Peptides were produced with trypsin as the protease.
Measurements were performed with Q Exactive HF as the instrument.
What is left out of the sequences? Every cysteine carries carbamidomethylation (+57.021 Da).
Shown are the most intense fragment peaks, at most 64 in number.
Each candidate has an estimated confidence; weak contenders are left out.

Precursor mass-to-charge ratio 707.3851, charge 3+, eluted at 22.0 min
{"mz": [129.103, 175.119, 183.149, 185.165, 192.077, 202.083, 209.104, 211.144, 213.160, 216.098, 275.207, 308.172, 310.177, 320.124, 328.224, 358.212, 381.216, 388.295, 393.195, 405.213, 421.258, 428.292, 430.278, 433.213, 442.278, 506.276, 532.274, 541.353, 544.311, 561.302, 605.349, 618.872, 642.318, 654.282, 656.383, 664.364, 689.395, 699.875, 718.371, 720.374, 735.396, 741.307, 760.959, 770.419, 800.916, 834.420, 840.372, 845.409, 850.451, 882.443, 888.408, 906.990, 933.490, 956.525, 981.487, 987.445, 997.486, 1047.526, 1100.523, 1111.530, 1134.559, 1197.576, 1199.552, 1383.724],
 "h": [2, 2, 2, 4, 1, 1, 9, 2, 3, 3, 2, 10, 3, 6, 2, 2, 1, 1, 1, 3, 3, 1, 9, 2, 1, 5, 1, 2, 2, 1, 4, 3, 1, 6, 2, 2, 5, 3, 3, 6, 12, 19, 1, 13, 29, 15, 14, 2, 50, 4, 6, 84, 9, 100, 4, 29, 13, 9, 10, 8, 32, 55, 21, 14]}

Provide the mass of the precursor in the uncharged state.
2119.133 Da. Working: subtract the proton mass 1.00728 from the m/z, then multiply by 3.

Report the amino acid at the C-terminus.
R = arginine.

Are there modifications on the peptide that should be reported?
No modifications to list.

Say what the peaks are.
175.119 → y1 +R
430.278 → y4 +AAL
956.525 → y9
664.364 → y12^2 +TNR
699.875 → y13^2 +A
735.396 → y14^2 +A
800.916 → y15^2 +M
850.451 → y16^2 +V
906.990 → y17^2 +I
209.104 → b2 +AH
308.172 → b3 +V
421.258 → b4 +I
185.165 → internal VI-CO
202.083 → internal NS
213.160 → internal VI
216.098 → internal TN

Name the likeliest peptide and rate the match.
AHVIVMAATNRPNSIDAALR
Reliability: very strong, 99%

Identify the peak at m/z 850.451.
m/z 850.451 represents y16^2, namely the last 16 residues (VMAATNRPNSIDAALR), charge 2+.

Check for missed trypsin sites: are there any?
Zero.